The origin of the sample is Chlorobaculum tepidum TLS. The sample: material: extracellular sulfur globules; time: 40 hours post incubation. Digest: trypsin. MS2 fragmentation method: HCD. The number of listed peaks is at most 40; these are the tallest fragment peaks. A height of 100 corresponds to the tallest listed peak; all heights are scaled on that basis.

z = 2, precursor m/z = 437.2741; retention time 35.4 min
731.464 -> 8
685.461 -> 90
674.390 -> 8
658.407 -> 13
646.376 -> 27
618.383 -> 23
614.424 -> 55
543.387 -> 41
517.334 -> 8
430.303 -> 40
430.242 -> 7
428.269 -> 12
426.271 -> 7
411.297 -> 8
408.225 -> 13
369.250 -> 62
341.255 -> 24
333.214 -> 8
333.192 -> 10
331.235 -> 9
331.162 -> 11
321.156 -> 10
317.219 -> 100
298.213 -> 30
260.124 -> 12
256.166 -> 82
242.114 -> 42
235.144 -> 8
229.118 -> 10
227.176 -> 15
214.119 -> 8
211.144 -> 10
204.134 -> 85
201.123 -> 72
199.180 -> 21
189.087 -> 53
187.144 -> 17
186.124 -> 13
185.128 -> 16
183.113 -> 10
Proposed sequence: STAALIIGK
How sure: 0.99
Monoisotopic mass: 872.5331 Da
Mass error: +0.6 ppm
Intensity explained: 72%
Backbone bonds with an ion: 6 of 8
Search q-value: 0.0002
Precursor neutral mass: 872.534 Da
Order taken from the database: S1-T2, G8-K9
Ions assigned:
731.464 -> 8 ?
685.461 -> 90 y7+
674.390 -> 8 ?
658.407 -> 13 ?
646.376 -> 27 ?
618.383 -> 23 ?
614.424 -> 55 y6+
543.387 -> 41 y5+
517.334 -> 8 ?
430.303 -> 40 y4+
430.242 -> 7 ?
428.269 -> 12 precursor-H2O++
426.271 -> 7 ?
411.297 -> 8 int. ALII
408.225 -> 13 ?
369.250 -> 62 int. AALI
341.255 -> 24 ?
333.214 -> 8 ?
333.192 -> 10 ?
331.235 -> 9 ?
331.162 -> 11 b4+
321.156 -> 10 ?
317.219 -> 100 y3+
298.213 -> 30 int. ALI
260.124 -> 12 b3+
256.166 -> 82 int. AAL
242.114 -> 42 b3-H2O+
235.144 -> 8 ?
229.118 -> 10 ?
227.176 -> 15 int. LI
214.119 -> 8 ?
211.144 -> 10 ?
204.134 -> 85 y2+
201.123 -> 72 ?
199.180 -> 21 int. LI-CO
189.087 -> 53 b2+
187.144 -> 17 ?
186.124 -> 13 y2-H2O+
185.128 -> 16 int. AL
183.113 -> 10 ?